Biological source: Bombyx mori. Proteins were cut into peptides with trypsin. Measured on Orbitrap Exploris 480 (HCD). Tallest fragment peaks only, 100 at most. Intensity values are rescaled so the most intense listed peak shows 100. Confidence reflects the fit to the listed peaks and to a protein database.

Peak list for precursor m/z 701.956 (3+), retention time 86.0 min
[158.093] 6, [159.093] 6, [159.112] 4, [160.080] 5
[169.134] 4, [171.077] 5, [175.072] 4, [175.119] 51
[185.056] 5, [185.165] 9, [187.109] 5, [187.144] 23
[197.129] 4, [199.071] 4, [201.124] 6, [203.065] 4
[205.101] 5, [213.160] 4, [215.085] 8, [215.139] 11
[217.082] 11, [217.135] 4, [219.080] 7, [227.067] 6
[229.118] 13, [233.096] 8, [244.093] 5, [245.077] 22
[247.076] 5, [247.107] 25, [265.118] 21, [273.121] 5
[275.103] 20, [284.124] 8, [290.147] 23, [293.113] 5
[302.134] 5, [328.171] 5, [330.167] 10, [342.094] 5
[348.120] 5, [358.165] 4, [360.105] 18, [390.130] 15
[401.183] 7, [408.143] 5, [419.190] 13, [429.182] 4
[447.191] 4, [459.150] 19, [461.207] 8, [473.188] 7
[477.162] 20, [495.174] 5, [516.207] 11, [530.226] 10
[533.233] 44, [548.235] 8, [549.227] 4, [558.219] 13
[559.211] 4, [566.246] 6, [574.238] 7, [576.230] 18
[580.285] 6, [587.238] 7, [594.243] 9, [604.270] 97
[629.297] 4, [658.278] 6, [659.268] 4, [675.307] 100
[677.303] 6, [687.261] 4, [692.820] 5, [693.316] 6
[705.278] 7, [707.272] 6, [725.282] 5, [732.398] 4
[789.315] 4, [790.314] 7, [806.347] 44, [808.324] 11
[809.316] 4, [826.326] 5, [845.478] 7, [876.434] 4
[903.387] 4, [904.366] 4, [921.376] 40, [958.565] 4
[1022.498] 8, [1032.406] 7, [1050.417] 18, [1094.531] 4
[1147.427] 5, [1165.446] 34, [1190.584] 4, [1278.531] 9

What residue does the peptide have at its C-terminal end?
Residue: arginine (R).

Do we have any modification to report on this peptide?
Yes. What should be reported: deamidation on N3.

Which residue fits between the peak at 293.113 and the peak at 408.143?
The gap is 115.030, which matches asparagine (N) with deamidation, residue mass 115.027.

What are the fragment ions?
y1-NH3 (158.09), internal SV-CO (159.11), internal N[+0.9840]S-CO (175.07), y1 (175.12), internal N[+0.9840]S-H2O (185.06), internal SV (187.11), internal TL-CO (187.14), internal TL-H2O (197.13), internal LD-CO (201.12), internal N[+0.9840]S (203.07), internal MT-CO (205.10), internal MT-H2O (215.09), internal TL (215.14), internal DE-CO (217.08), internal DM-CO (219.08), internal DE-H2O (227.07), internal LD (229.12), internal MT (233.10), internal NE (244.09), internal DE (245.08), internal DM (247.08), a2 (265.12), y2-NH3 (273.12), b2-H2O (275.10), internal N[+0.9840]SV-H2O (284.12), y2 (290.15), b2 (293.11), internal N[+0.9840]SV (302.13), internal TLD (330.17), internal DED-H2O (342.09), internal DED (360.11), b3-H2O (390.13), y3-H2O (401.18), b3 (408.14), y3 (419.19), internal MTLD (461.21), internal LDED (473.19), b4-H2O (477.16), b4 (495.17), y4-NH3 (516.21), y4 (533.23), a5 (566.25), b5-H2O (576.23), y5-NH3 (587.24), b5 (594.24), y5 (604.27), y6-NH3 (658.28), y6 (675.31), b6-H2O (707.27), b6 (725.28), y7-NH3 (789.32), y7 (806.35), b7-H2O (808.32), b7 (826.33), y8 (921.38), y9-H2O (1032.41), y9 (1050.42), y10-H2O (1147.43), y10 (1165.45), y11 (1278.53)

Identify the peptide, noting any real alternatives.
EYN[+0.9840]SVMTLDEDMAANEDR
Match confidence: 99%

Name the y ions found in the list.
y1, y2, y3, y4, y5, y6, y7, y8, y9, y10 and y11.